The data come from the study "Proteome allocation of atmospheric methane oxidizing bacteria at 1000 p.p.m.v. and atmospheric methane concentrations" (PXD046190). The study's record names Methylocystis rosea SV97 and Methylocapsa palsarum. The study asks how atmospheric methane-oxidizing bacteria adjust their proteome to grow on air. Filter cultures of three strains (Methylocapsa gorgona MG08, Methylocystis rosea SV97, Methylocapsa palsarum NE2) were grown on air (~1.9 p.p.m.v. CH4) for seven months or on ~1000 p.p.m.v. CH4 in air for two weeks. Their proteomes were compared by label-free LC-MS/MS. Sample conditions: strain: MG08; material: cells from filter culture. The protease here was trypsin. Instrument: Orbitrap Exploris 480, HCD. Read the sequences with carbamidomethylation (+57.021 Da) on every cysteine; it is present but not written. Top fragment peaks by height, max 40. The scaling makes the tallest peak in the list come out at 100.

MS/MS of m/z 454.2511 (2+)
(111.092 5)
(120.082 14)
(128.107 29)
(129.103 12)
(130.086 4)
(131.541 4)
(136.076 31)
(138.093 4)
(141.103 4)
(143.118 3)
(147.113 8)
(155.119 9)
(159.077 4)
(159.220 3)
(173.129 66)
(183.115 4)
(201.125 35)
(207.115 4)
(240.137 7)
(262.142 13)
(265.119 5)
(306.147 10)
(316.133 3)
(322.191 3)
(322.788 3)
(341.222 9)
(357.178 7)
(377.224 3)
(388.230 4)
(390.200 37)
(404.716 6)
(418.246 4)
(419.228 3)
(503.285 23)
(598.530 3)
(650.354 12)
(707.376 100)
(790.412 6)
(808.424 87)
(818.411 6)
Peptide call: VTGFLGADK
Est. probability: 99%
Mods: none
Precursor mass error: +7.2 ppm
From protein: Transcription termination/antitermination protein NusG (nusG, A0A1I3WYD9)
Neutral mass: 906.488 Da
Matched peaks: 120.082 -> F immonium; 129.103 -> y1-18; 130.086 -> y1-17; 147.113 -> y1; 159.077 -> int(TG); 173.129 -> a2; 183.115 -> b2-18; 201.125 -> b2; 240.137 -> b3-18; 262.142 -> y2; 306.147 -> int(TGF); 357.178 -> int(LGAD); 390.200 -> y4; 404.716 -> y8(2+); 419.228 -> int(TGFL); 503.285 -> y5; 650.354 -> y6; 707.376 -> y7; 790.412 -> y8-18; 808.424 -> y8